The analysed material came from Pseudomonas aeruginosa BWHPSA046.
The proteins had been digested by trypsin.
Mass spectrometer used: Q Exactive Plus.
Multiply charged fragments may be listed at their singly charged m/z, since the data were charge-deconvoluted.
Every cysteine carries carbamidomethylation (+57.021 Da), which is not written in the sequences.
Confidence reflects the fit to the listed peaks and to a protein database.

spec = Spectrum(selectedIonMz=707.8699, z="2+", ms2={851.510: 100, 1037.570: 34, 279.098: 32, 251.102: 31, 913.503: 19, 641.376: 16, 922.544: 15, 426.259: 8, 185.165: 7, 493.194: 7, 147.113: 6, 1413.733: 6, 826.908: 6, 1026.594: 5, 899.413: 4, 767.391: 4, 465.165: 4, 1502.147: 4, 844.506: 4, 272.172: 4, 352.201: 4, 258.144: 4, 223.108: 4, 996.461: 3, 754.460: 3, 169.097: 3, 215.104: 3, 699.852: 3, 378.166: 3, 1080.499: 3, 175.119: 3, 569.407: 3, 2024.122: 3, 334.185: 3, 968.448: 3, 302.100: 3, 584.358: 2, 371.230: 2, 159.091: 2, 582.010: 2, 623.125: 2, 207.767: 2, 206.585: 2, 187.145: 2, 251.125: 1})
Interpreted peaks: 851.510 = y8; 1037.570 = y10; 279.098 = b2; 251.102 = a2; 641.376 = y6; 922.544 = y9; 426.259 = y8++; 493.194 = b4; 272.172 = y2; 754.460 = y7; 169.097 = int AP; 215.104 = int VD; 378.166 = b3; 175.119 = y1; 584.358 = y5
Hits:
#1 DYVDAPLGAIQPR	very high, 99%
Mods: none
Calculated monoisotopic mass: 1413.7252 Da
Precursor mass error: +0.0 ppm
Explained intensity: 69%
Cleavages seen: 9 of 12
Neutral mass: 1413.725 Da
Order taken from the database: D1-Y2, A9-Q11